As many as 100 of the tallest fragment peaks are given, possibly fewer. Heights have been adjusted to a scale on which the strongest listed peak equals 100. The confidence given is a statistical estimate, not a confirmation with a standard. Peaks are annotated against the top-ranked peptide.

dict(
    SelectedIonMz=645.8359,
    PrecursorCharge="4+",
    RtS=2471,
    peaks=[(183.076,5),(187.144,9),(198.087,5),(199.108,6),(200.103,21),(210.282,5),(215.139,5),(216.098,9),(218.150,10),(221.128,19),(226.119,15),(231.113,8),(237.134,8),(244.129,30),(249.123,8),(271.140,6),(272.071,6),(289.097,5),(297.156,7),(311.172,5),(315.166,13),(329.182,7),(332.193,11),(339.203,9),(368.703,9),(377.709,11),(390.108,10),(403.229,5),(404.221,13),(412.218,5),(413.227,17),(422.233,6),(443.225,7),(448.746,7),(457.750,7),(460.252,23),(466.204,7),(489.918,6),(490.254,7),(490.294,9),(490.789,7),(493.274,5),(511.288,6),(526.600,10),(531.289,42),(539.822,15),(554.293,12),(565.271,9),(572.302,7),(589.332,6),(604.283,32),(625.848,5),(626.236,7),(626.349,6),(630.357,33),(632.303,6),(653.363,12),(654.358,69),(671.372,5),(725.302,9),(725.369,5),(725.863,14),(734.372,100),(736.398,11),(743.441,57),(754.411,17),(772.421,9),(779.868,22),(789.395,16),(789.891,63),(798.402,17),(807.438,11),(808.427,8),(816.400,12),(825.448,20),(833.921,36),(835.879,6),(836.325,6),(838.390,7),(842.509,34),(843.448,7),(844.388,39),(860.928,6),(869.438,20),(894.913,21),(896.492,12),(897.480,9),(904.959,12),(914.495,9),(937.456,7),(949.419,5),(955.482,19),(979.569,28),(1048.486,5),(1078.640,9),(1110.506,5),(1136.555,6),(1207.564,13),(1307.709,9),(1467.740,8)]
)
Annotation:
y2+ +AK 218.150
y3+ +N 332.193
y4+ +A 403.229
y5+ +G 460.252
y6+ +A 531.289
y7+ +V 630.357
y8+ +L 743.441
y9+ +V 842.509
y10+ +H 979.569
y11+ +V 1078.640
y11++ 539.822
y13++ +GD 625.848
y14+ +G 1307.709
y14++ 654.358
y15+ +C[+57.0215] 1467.740
y15++ 734.372
y15+++ 489.918
y16++ +Q 798.402
y17++ +A 833.921
y18++ +A 869.438
y19++ +A 904.959
y20++ +T 955.482
b3+ +AAT 244.129
b6+ +LNT 572.302
b7+ +V 671.372
b8+ +T 772.421
b10+ +AA 914.495
y3-NH3+ 315.166
y5-NH3+ 443.225
y15-H2O++ 725.369
y15-NH3++ 725.863
y16-H2O++ 789.395
y16-NH3++ 789.891
y18-NH3++ 860.928
b3-H2O+ 226.119
b4-H2O+ 339.203
b6-H2O+ 554.293
b7-H2O+ 653.363
b8-H2O+ 754.411
b9-H2O+ 825.448
b10-H2O+ 896.492
internal TL-CO 187.144
internal NT-H2O 198.087
internal AQ 200.103
internal TL 215.139
internal NT 216.098
internal VH 237.134
internal AAQ 271.140
internal QC[+57.0215] 289.097
internal TLN-H2O 311.172
internal TLN 329.182
internal C[+57.0215]GGD 390.108
y15+++ iso1 490.254
y13++ iso1 626.349
First choice: AATLNTVTAAAQC[+57.0215]GGDVHVLVAGANAK - 0.99
Mods: carbamidomethylation on C13
Molecular formula: C108H182N34O37S
Precursor error: +0.7 ppm
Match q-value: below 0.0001
From protein: Electron transfer flavoprotein subunit alpha (fixB, Q0KDF9)
Protein positions: 16-42
Protein's organism: Cupriavidus necator
Precursor neutral mass: 2579.314 Da
Order not shown by the fragments: A1-T3, L4-T6, G15-D16, A26-K27

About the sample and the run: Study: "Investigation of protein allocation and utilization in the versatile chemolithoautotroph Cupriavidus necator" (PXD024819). This one is from Cupriavidus necator H16. Recorded for this sample: strain: H16 (DSM 428); genome: GCA_000009285.2; material: whole cells; setting: chemostat steady state; medium: minimal medium, ammonium limitation (fructose carbon source); dilution rate: 0.25 per hour. The proteins were cleaved with trypsin. Data were collected with HCD fragmentation on Q Exactive HF.